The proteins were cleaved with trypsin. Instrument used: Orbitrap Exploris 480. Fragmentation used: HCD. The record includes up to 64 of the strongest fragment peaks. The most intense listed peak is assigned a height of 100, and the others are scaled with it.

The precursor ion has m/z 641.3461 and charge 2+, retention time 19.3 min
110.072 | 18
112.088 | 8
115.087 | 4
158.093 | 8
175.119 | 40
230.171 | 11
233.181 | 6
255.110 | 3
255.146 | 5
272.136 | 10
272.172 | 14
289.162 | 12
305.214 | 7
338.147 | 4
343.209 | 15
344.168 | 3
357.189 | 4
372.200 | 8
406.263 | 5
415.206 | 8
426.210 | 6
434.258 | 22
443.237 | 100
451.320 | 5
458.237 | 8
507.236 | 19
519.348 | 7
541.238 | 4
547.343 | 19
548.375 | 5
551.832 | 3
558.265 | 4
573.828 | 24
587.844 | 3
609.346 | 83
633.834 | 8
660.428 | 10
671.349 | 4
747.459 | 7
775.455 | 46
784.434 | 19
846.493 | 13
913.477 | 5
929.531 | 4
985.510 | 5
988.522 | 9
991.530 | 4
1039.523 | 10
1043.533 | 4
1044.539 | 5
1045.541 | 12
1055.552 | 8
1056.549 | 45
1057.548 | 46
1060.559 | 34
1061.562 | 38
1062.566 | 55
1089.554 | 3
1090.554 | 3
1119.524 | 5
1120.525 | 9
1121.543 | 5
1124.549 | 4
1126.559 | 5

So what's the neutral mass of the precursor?
1280.678 Da, which is the difference m/z − 1.00728 multiplied by 2.

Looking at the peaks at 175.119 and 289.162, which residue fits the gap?
gap=114.043; residue=asparagine (N); residue mass=114.043

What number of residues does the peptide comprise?
Its length is 8 residues.

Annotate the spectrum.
{"y1": 175.119, "y2": 289.162, "y4": 507.236, "b1": 434.258, "b2": 547.343, "b3": 660.428, "b4": 775.455, "b5": 846.493, "y1-NH3": 158.093, "y2-NH3": 272.136, "y3-CH4SO": 372.200, "y4-CH4SO": 443.237, "y5-CH4SO": 558.265, "y6-CH4SO": 671.349, "y7-CH4SO": 784.434, "b6-CH4SO": 929.531, "b7-H2O": 1089.554, "b7-NH3": 1090.554, "a1": 406.263, "a2": 519.348, "a4": 747.459, "precursor-CH4SO²⁺": 609.346, "immonium R-NH3": 112.088, "tag ion": 305.214}

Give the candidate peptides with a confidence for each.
{"[TMTpro]-EILDAM[Oxidation]NR": "firm"}

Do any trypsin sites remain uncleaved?
None were missed.

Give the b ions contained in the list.
b1, b2, b3, b4 and b5.

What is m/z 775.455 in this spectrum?
That peak, m/z 775.455, is b4: the first 4 residues (EILD), charge 1+.

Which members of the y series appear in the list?
y1, y2 and y4.